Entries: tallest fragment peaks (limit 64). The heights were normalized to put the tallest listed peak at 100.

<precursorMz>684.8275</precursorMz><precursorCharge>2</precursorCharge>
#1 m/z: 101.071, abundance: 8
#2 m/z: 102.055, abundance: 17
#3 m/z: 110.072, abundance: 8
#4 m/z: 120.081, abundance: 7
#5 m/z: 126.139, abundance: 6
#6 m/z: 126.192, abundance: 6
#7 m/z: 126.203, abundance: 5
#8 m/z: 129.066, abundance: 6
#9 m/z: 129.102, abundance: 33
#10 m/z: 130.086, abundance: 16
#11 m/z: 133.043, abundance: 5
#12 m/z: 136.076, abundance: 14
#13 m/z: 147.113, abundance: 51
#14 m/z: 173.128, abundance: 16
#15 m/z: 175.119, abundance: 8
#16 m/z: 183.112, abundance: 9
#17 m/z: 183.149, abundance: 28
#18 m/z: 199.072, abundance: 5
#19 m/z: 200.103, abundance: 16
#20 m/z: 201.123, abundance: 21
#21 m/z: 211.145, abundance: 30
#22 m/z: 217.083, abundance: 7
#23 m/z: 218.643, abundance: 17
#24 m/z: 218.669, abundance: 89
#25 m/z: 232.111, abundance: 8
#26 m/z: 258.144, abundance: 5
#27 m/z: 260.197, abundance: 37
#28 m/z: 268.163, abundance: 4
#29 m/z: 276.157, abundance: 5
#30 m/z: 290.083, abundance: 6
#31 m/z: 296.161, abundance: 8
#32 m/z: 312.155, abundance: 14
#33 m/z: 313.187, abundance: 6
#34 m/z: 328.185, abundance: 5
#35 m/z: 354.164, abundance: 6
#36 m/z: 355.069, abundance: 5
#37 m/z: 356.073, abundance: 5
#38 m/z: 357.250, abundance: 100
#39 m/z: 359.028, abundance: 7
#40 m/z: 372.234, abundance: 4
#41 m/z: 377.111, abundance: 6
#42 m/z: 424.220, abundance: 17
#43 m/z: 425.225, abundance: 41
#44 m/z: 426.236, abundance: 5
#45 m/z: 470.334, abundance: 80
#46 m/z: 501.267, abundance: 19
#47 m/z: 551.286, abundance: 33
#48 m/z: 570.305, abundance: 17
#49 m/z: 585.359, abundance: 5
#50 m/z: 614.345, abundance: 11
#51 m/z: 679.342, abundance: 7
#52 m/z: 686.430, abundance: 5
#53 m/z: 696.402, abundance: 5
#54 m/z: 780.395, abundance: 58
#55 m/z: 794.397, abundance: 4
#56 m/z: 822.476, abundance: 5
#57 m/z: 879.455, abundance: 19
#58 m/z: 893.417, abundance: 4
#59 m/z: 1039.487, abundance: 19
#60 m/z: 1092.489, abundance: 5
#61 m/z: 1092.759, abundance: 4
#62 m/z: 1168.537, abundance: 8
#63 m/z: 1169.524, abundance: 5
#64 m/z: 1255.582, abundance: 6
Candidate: LSEC[+57.0215]VTQFQEK (prob. 0.99)
Molecular formula: C58H93N15O21S; Calculated mass: 1367.6391 Da; Error: +1.0 ppm; Share of listed intensity explained: 35%; Cleavages seen: 9 of 10; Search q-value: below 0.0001; Protein match: Dynein heavy chain, cytoplasmic (Dhc64C, P37276)
Labelled peaks: y1+ (147.113); y2+ (276.157); y4+ (551.286); y5+ (679.342); y6+ (780.395); y7+ (879.455); y8+ (1039.487); y9+ (1168.537); y10+ (1255.582); b2+ (201.123); y1-H2O+ (129.102); y1-NH3+ (130.086); y2-H2O+ (258.144); b2-H2O+ (183.112); b3-H2O+ (312.155); a2+ (173.128); internal SEC[+57.0215] (377.111); immonium Q (101.071); immonium E (102.055); immonium F (120.081); immonium C(cam) (133.043)

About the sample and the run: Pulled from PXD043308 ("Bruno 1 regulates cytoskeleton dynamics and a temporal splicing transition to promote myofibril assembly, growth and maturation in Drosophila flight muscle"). Species: Drosophila melanogaster. Recorded for this sample: material: flight muscle. Enzyme: trypsin. These are HCD spectra acquired on Q Exactive HF.